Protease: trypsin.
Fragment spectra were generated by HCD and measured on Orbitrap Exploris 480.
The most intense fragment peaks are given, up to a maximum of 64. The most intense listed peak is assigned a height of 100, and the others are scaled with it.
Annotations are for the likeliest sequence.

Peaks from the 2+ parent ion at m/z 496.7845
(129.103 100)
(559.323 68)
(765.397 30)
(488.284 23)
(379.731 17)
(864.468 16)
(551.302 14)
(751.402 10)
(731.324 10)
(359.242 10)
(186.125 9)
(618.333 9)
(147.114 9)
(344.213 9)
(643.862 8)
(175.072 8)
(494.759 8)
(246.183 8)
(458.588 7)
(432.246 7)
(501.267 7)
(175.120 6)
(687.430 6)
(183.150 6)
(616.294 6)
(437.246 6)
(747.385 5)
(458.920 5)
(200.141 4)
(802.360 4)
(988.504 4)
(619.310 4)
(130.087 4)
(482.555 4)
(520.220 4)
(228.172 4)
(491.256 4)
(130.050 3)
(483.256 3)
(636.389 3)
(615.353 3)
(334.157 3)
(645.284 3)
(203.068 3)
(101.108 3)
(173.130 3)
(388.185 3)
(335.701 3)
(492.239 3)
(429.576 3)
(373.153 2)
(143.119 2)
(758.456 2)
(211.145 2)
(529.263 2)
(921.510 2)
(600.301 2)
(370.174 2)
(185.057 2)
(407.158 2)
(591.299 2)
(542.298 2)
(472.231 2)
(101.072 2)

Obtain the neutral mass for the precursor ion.
(m/z − 1.00728) × 2 = 991.554 Da.

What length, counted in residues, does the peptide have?
8 amino acid residues.

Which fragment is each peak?
  147.11 y1 +K
  246.18 y2 +V
  432.25 y4 +GE
  765.40 y6 +FW
  864.47 y7 +V
  228.17 b2 +KV
  747.39 b6
  129.10 y1-H2O
  130.09 y1-NH3
  211.15 b2-NH3
  101.11 a1

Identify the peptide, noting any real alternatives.
KVFWGEVK
Conf.: firm, 99%

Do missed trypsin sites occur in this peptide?
Cleavage did not occur after K1; the total is 1.